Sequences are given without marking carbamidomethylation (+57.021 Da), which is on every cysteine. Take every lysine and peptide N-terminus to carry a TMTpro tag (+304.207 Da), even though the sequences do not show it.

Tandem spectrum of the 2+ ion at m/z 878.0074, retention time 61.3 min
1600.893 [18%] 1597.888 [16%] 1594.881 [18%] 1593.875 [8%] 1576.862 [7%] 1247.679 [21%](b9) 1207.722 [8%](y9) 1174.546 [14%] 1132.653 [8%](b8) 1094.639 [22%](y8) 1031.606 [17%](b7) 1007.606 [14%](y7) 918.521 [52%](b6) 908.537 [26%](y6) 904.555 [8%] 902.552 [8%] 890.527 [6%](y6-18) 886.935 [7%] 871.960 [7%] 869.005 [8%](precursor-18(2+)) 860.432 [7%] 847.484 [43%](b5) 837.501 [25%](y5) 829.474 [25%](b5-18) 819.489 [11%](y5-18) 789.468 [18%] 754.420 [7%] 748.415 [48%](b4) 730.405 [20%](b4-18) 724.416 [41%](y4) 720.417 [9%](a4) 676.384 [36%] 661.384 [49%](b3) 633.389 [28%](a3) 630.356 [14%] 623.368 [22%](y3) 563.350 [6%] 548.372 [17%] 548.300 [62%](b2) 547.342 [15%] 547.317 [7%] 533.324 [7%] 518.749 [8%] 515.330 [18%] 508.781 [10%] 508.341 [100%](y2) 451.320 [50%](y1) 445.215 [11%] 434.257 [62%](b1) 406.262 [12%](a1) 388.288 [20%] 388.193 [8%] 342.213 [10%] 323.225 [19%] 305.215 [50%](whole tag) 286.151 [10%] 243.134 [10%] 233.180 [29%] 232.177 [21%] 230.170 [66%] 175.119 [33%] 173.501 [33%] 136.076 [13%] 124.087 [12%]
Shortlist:
1. ENISVALTDGK - 99%
Modifications: only the fixed ones
Elemental formula: C64[13C]14H133N15[15N]4O25
Precursor error: -3.9 ppm
Share of listed intensity explained: 59%
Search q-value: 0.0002
Stretches of unproven order: none
Likely also present: EIELLCQEHGQENDDLVQR [z=3] - 175.119 = y1, 515.330 = y4, 547.342 = b2, 630.356 = y5, 676.384 = b3, 789.468 = b4, 902.552 = b5

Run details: The sample was taken from Rattus norvegicus. Sample conditions: material: whole brain. The protein sample was treated with trypsin for digestion. For these measurements the instrument was Orbitrap Fusion and fragmentation was done by HCD.